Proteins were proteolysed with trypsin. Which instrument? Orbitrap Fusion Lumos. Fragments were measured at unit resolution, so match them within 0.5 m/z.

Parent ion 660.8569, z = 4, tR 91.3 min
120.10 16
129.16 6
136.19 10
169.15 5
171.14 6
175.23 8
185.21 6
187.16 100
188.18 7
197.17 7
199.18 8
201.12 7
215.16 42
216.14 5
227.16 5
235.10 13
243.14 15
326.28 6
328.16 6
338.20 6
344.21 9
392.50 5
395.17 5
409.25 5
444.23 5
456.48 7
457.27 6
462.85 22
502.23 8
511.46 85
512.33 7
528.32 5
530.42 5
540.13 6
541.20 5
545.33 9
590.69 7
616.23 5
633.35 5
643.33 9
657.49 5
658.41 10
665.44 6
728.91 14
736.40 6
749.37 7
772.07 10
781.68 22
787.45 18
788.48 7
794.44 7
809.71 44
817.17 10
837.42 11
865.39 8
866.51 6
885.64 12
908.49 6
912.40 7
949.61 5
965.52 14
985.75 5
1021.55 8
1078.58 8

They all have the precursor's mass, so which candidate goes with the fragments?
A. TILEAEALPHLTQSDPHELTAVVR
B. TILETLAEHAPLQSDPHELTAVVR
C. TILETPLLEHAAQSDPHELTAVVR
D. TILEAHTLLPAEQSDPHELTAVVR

B; TILETLAEHAPLQSDPHELTAVVR. Match counts for b and y ions: 17 for A, 24 for B, 15 for C and 17 for D.

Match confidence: 99%
Fragment assignments:
175.23	y1
187.16	a2
197.17	b2-H2O
215.16	b2
328.16	b3
444.23	y4
462.85	y8^2+
511.46	y9^2+
528.32	y5-NH3
545.33	y5
643.33	a6
658.41	y6
728.91	y20^3+
772.07	y21^3+
781.68	y14^2+
787.45	y7
788.48	y7 iso1
809.71	y22^3+
817.17	y15^2+
885.64	y16^2+
985.75	y18^2+
1021.55	y9